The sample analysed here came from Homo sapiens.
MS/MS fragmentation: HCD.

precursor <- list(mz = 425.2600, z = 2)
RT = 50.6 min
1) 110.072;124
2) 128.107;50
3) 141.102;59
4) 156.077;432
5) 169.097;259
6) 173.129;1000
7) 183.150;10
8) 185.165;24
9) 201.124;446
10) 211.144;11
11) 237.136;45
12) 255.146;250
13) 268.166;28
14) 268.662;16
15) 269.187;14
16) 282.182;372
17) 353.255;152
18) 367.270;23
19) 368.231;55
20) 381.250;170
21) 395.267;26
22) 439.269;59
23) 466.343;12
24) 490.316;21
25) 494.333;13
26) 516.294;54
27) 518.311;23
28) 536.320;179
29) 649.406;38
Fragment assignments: 110.072 H immonium, 141.102 int PA-CO, 156.077 y(1)+, 169.097 int PA, 173.129 a(2)+, 183.150 int IP-CO, 201.124 b(2)+, 211.144 int IP, 237.136 y(2)-H2O+, 255.146 y(2)+, 268.662 y(5)++, 282.182 int IPA, 368.231 y(3)+, 381.250 int PAIV, 395.267 int IIPA, 439.269 y(4)+, 536.320 y(5)+, 649.406 y(6)+
Candidates:
#1 SIIPAIVH, 90%
Modified residues: none
Theoretical neutral mass: 848.5120 Da
Precursor error: -7.7 ppm
Matched intensity: 90%
Backbone bonds with an ion: 6 of 7
Protein: L-lactate dehydrogenase C chain (LDHC, P07864)
Taxon: Homo sapiens
Residues the ladder does not order: S1-I2